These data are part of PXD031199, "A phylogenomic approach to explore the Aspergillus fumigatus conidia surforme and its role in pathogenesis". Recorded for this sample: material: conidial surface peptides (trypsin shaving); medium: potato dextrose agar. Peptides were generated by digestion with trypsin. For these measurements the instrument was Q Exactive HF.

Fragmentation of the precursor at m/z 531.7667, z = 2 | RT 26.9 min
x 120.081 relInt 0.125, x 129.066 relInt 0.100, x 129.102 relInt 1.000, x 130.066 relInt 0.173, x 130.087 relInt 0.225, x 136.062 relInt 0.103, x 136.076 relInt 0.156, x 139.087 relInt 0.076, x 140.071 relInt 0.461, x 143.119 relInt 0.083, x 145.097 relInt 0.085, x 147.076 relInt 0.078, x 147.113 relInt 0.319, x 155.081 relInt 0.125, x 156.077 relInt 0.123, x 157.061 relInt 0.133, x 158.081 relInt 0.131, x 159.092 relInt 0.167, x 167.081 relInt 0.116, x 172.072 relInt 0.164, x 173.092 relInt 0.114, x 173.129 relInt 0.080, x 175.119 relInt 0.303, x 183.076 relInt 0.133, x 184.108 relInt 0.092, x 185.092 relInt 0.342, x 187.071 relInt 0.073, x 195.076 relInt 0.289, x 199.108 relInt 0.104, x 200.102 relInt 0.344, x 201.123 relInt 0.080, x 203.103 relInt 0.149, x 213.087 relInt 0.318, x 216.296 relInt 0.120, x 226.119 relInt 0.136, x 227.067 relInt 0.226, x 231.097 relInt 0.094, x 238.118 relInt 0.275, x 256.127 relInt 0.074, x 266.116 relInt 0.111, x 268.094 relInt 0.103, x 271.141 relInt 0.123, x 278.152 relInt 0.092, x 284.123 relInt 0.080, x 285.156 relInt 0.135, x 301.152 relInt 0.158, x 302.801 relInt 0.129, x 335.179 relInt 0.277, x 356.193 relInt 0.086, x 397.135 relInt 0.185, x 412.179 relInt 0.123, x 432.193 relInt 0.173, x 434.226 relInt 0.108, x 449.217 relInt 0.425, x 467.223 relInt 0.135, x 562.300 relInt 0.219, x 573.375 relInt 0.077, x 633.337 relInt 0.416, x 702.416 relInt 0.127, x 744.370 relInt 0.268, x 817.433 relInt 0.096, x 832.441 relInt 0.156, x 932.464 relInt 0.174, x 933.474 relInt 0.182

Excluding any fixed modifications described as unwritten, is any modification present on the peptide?
No modifications to list.

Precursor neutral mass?
The m/z less the proton mass (1.00728), all multiplied by 2, is 1061.519 Da.

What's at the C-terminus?
K, that is, lysine.

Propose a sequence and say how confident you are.
ETAQAINGMK (0.99)

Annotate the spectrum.
  129.10 y1-H2O
  449.22 y4
  633.34 y6
  147.11 y1
  213.09 b2-H2O
  335.18 y3
  744.37 y7-NH3
  130.09 y1-NH3
  562.30 y5
  933.47 y9
  432.19 y4-NH3
  301.15 int(TAQ)
  832.44 y8
  203.10 a2
  285.16 int(ING)
  271.14 int(AQA)
  412.18 b4-H2O
  231.10 b2
  278.15 y2
  356.19 int(AING)
  284.12 b3-H2O

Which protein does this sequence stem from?
Large ribosomal subunit protein uL22 (rpl17, Q6MY48, Aspergillus fumigatus), residues 38 to 47 (other genes whose proteins hold it: 11).